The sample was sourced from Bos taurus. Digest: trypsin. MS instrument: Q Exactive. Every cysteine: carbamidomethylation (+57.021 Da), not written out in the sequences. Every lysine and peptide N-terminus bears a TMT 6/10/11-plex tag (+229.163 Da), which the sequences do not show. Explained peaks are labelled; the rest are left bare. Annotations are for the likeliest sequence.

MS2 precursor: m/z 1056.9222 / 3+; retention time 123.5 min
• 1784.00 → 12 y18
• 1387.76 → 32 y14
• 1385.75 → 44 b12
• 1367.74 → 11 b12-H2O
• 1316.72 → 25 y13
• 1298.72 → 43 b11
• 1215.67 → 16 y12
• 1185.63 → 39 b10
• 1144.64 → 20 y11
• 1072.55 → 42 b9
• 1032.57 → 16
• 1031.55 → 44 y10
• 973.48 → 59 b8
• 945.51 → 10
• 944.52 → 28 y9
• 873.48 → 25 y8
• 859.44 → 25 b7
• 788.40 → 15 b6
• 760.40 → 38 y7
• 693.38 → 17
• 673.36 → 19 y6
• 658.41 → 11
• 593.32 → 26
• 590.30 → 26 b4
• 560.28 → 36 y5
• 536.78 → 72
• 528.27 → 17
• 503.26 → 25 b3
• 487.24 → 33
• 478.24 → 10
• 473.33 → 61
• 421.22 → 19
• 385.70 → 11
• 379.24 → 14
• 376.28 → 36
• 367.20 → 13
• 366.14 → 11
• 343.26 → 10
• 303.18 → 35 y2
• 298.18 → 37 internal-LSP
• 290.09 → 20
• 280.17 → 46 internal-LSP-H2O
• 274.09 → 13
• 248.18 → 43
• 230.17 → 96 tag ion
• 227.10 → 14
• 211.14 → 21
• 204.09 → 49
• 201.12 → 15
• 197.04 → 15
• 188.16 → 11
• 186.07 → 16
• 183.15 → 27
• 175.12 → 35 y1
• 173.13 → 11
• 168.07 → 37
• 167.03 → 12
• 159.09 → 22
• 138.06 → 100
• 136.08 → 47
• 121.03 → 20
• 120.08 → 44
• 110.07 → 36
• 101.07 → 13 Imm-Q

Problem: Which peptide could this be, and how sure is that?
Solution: SGESPTANVLLSPLSVATALSALSLGAEQR
Estimated probability: 90%

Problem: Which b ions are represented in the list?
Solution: b3, b4, b6, b7, b8, b9, b10, b11 and b12.